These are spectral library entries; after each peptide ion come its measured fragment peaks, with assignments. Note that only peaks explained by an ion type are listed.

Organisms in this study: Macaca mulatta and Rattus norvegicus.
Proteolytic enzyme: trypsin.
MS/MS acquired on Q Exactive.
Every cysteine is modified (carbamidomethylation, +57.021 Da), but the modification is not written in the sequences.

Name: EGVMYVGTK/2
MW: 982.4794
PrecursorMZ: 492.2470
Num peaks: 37
72.0813 99 imm V
74.0607 3 imm T
84.0447 12 imm E-H2O
84.0811 18 imm K-NH3
102.0550 14 a1+
104.0530 41 imm M
129.1022 36 y1-H2O+
130.0860 14 y1-NH3+
136.0753 14 imm Y
147.1124 26 y1+
157.0962 2 GV internal
159.0761 9 a2+
169.0604 23 b2-H2O+
187.0708 27 b2+
203.1212 8 VM-CO internal
230.1488 9 y2-H2O+
231.1150 2 VM internal
235.1436 9 YV-CO internal
248.1602 19 y2+
258.1441 6 a3+
263.1384 7 YV internal
267.1157 16 MY-CO internal
268.1286 22 b3-H2O+
286.1390 9 b3+
287.1703 7 y3-H2O+
295.1095 12 MY internal
305.1814 86 y3+
386.2383 10 y4-H2O+
394.1782 3 VMY internal
399.1694 22 b4-H2O+
404.2495 75 y4+
421.2075 3 YVGT internal
549.3040 6 y5-H2O+
567.3119 100 y5+
680.3420 3 y6-H2O+
698.3520 72 y6+
797.4213 4 y7+
Confidence: very high

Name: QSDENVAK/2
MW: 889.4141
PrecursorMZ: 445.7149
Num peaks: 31
72.0814 33 imm V
84.0448 39 imm E-H2O
84.0812 41 imm K-NH3
88.0399 11 imm D
101.0712 15 a1+
101.1076 2 imm K
102.0552 20 imm E
129.1022 100 y1-H2O+
130.0862 26 y1-NH3+
147.1125 46 y1+
188.1011 2 a2+
199.0705 6 b2-NH3+
200.1392 3 y2-H2O+
201.1221 2 y2-NH3+
218.1494 34 y2+
313.1144 3 b3-H2O+
314.0971 2 b3-NH3+
317.2178 8 y3+
359.1205 3 DEN internal
431.2606 10 y4+
436.7104 34 p-H2O++
442.1572 2 b4-H2O+
443.1414 2 b4-NH3+
458.1882 2 DENV internal
542.2924 6 y5-H2O+
556.1976 18 b5-H2O+
560.3028 10 y5+
655.2632 12 b6-H2O+
675.3261 6 y6+
726.3009 8 b7-H2O+
762.3575 8 y7+
Confidence: very high